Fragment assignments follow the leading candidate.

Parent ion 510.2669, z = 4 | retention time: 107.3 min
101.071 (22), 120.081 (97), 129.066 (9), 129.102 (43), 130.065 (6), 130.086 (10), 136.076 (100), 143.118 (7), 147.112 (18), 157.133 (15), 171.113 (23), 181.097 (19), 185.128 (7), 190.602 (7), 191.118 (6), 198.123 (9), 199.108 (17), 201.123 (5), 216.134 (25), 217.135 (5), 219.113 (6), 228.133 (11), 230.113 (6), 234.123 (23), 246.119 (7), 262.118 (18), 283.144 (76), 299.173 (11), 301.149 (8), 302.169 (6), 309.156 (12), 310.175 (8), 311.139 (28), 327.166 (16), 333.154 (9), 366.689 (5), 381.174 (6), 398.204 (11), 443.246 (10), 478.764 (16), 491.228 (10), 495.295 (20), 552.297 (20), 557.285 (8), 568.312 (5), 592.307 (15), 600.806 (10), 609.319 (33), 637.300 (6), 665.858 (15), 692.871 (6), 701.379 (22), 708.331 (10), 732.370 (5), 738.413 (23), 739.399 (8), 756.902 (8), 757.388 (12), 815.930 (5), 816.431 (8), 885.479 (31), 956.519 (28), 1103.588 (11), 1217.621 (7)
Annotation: {"136.076": "immonium Y", "120.081": "immonium F", "283.144": "a2", "129.102": "y1-H2O", "609.319": "y9++", "885.479": "y6", "311.139": "b2", "956.519": "y7", "738.413": "y5", "171.113": "PT-CO internal", "234.123": "NF-CO internal", "701.379": "y11++", "101.071": "immonium Q", "495.295": "y3", "552.297": "y8++", "181.097": "PT-H2O internal", "147.112": "y1", "262.118": "NF internal", "199.108": "PT internal", "327.166": "PTQ internal", "478.764": "y7++", "665.858": "y10++", "592.307": "y4-H2O", "157.133": "AL-CO internal", "309.156": "PTQ-H2O internal", "299.173": "ALN internal", "398.204": "PTQA internal", "228.133": "LN internal", "1103.588": "y8", "130.086": "y1-NH3", "600.806": "y9-NH3++", "491.228": "b4-H2O", "443.246": "y6++", "708.331": "b6", "333.154": "NFA internal", "756.902": "y12-NH3++", "301.149": "DK[+57.0215] internal", "816.431": "y13++ isotope", "310.175": "y2", "185.128": "AL internal", "1217.621": "y9", "230.113": "TQ internal", "692.871": "y11-NH3++", "637.300": "b5", "191.118": "FA-CO internal", "219.113": "FA internal", "815.930": "y13++"}
Top candidate: YFPTQALNFAFKDK[+57.0215]YK - 85%
Chemical formula: C99H140N22O25
Monoisotopic mass: 2037.0360 Da
Share of listed intensity explained: 87%
Bond coverage: 12 of 15
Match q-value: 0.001
Order taken from the database: Y1-F2, T4-Q5, K12-D13

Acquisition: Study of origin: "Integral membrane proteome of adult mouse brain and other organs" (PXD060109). The sample analysed here came from Mus musculus. Conditions of this sample: genotype: wild type; material: skeletal muscle; extract: integral membrane fraction (carbonate-extracted); time: adult. Digestion was done with trypsin.